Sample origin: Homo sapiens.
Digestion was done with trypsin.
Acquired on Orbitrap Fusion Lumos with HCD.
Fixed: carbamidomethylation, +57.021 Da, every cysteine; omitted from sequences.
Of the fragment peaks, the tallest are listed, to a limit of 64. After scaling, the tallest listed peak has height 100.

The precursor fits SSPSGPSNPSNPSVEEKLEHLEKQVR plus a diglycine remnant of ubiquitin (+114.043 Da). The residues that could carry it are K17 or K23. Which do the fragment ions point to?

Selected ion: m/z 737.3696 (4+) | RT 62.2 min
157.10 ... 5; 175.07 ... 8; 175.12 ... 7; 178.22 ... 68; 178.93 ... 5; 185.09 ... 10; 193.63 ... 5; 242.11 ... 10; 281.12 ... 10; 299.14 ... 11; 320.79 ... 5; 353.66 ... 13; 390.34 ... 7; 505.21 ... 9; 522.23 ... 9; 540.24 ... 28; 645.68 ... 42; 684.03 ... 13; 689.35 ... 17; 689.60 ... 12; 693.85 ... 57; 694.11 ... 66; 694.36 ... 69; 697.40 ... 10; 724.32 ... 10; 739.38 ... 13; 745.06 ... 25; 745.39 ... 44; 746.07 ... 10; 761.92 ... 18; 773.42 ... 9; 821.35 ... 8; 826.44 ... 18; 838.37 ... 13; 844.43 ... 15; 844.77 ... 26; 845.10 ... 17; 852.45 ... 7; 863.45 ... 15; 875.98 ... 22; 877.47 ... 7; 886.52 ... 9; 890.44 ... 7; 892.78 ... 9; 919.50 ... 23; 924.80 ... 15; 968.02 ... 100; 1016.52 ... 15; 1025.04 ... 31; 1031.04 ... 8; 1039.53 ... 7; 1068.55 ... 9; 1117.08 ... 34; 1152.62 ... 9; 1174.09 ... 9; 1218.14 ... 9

Modification at K23 explains y5 at 773.42, y6 at 886.52 and y8 at 1152.62; modification at K17 does not. The site of modification is K23; the peptide is SSPSGPSNPSNPSVEEKLEHLEK[GG]QVR.

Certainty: probable, 95%
What each peak is: internal-SP-CO 157.10; b2 175.07; y1 175.12; internal-SP 185.09; internal-PSG 242.11; internal-PSN-H2O 281.12; internal-PSN 299.14; internal-PSGPSN 540.24; y15 3+ 645.68; y24 4+ 693.85; y24 4+ M+1 694.11; y24 4+ M+2 694.36; y10 2+ 697.40; y18 3+ 745.06; y18 3+ M+1 745.39; y11 2+ 761.92; y5 773.42; y12 2+ 826.44; y21 3+ 844.43; y21 3+ M+1 844.77; y22 3+ 863.45; y13 2+ 875.98; y6 886.52; y14 2+ 919.50; b25 3+ 924.80; y15 2+ 968.02; y16-NH3 2+ 1016.52; y16 2+ 1025.04; y17 2+ 1068.55; y18 2+ 1117.08; y8 1152.62; y19 2+ 1174.09